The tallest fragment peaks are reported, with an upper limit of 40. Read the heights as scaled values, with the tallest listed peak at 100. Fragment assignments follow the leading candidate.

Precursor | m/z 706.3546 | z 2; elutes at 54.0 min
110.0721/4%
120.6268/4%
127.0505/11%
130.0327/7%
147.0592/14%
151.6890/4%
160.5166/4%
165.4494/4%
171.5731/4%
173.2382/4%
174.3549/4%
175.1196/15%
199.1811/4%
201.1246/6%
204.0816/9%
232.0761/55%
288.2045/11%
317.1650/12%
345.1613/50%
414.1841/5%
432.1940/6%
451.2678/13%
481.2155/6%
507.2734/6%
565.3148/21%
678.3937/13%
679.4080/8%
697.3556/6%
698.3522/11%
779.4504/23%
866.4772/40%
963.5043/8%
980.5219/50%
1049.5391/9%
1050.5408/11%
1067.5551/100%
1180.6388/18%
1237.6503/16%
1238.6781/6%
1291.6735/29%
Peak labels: {"y1": 175.1196, "y2": 288.2045, "y3": 451.2678, "y4": 565.3148, "y5": 678.3937, "y6": 779.4504, "y7": 866.4772, "y8": 980.5219, "y9": 1067.5551, "y10": 1180.6388, "y11": 1237.6503, "b2": 232.0761, "b3": 345.1613, "b4": 432.1940, "y9-H2O": 1049.5391, "b4-H2O": 414.1841, "a1": 147.0592, "a2": 204.0816, "a3": 317.1650, "precursor-H2O 2+": 697.3556, "internal LS": 201.1246, "y9-H2O iso1": 1050.5408}
Best match: C(+71.04)GLSNSTLNYLR (confidence 0.90)
Calculated monoisotopic mass: 1410.6925 Da
Precursor error: +1.5 ppm
Protein: LIM domain-binding protein 1 (LDB1, Q86U70)
Position in protein: 233-244

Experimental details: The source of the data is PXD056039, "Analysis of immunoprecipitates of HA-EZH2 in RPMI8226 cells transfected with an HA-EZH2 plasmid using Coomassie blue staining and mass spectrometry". This sample is of Homo sapiens origin. Conditions of this sample: strain: RPMI8226; material: myeloma cell line immunoprecipitate; genotype: transfected with HA-EZH2 plasmid; treatment: anti-HA immunoprecipitation (bait HA-EZH2); extract: anti-HA immunoprecipitate, SDS-PAGE gel band, trypsin digest. For digestion, trypsin was used. MS instrument: LTQ Orbitrap | fragmentation: HCD.